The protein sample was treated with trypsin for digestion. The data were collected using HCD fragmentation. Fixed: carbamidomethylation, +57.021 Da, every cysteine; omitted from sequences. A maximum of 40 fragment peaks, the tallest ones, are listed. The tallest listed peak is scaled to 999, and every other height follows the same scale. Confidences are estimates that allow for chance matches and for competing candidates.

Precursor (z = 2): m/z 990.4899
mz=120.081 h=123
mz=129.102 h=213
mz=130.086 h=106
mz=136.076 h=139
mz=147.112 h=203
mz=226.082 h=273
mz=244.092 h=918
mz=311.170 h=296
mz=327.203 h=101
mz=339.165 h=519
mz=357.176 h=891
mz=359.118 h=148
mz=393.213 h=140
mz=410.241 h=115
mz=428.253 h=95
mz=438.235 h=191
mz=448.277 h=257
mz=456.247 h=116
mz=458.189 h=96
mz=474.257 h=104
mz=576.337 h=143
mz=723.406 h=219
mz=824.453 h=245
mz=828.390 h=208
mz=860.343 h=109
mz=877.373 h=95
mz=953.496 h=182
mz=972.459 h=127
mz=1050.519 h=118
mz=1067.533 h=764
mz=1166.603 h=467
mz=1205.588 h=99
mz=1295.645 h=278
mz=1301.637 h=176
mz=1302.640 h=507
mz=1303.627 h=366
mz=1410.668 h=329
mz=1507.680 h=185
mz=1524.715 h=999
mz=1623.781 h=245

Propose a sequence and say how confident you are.
ENLVNDEVNETFQSTIK
Match confidence: probable, 90%
Could also be: none close

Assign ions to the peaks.
147.112 y1 | 448.277 y4 | 576.337 y5 | 723.406 y6 | 824.453 y7 | 953.496 y8 | 1067.533 y9 | 1166.603 y10 | 1295.645 y11 | 1410.668 y12 | 1524.715 y13 | 1623.781 y14 | 244.092 b2 | 357.176 b3 | 456.247 b4 | 129.102 y1-H2O | 130.086 y1-NH3 | 1050.519 y9-NH3 | 1507.680 y13-NH3 | 226.082 b2-H2O | 339.165 b3-H2O | 438.235 b4-H2O | 428.253 a4 | 327.203 internal NLV | 359.118 internal NDE | 458.189 internal VNDE | 120.081 Imm-F

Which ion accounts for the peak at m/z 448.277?
m/z 448.277, ion y4, the last 4 residues (STIK), charge 1+.